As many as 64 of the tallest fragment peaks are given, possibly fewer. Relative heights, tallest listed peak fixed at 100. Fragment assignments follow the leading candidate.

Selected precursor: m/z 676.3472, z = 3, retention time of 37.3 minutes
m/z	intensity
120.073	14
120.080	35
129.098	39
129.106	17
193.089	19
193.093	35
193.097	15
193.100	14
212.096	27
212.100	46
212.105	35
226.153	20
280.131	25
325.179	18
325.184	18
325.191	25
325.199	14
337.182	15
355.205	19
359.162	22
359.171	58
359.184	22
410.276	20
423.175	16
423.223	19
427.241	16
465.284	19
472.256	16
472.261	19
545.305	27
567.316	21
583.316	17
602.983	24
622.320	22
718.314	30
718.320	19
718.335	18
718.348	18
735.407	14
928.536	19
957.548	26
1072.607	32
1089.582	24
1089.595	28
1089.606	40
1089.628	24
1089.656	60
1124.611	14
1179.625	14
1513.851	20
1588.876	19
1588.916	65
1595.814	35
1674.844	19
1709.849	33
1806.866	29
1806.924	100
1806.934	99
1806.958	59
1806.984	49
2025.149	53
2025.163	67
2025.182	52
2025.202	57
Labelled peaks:
1806.92	y15
120.08	Imm-F
1595.81	y13
1709.85	y14
1089.60	y9
545.31	y9++
280.13	y2
602.98	y15+++
622.32	y5
193.10	a2
735.41	y6
Top hit: GYPNFIMDPKELDKVFN 90%
Mods: none | Formula: C94H139N21O27S | Calculated monoisotopic mass: 2025.9870 Da | Backbone bonds with an ion: 7 of 16 | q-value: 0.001 | Species: Homo sapiens | Measured neutral mass: 2026.020 Da

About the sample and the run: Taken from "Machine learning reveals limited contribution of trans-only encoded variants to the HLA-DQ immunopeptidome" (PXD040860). The sample was obtained from Homo sapiens. Sample details: run type: fraction series; strain: IHW09023; material: HLA-homozygous B lymphoblastoid cells; medium: RPMI with 15% fetal bovine serum and sodium pyruvate; extract: HLA-DQ-bound peptides (SPVL3 antibody affinity eluate); fraction: RP-HPLC fraction 25. Data were acquired on peptides that had not been treated with a protease. Tandem mass spectra were obtained on TripleTOF 5600.